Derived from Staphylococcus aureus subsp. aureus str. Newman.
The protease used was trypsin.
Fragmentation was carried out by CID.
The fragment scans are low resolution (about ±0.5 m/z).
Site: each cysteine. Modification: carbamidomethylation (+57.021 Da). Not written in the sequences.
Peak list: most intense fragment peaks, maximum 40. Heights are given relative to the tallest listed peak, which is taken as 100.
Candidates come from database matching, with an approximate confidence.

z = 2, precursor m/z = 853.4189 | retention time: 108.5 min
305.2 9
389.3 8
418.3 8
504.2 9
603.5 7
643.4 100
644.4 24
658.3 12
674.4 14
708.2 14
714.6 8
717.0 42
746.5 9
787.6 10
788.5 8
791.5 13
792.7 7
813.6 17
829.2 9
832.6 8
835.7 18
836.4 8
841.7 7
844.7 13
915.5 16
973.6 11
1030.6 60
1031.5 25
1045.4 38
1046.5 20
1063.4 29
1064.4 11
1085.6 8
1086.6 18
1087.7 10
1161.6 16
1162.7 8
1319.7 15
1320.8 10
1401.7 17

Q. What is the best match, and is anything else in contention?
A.
  SWLGTMGCGLPGAIASK - strong, 90%

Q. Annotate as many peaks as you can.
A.
ion	m/z
y3	305.2
y4	418.3
y7	643.4
y7 13C	644.4
b6-H2O	658.3
y15-H2O++	708.2
y15++	717.0
y9	813.6
parent-H2O++	844.7
y10	973.6
y11	1030.6
y11 13C	1031.5
b10-H2O	1045.4
b10-H2O 13C	1046.5
b10	1063.4
b10 13C	1064.4
y12	1161.6
y12 13C	1162.7
y14	1319.7
y14 13C	1320.8
b14	1401.7

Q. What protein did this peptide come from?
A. Pyruvate oxidase (poxB, A0A0H3KIX5), residues 406 to 422.

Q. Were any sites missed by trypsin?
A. No site was missed.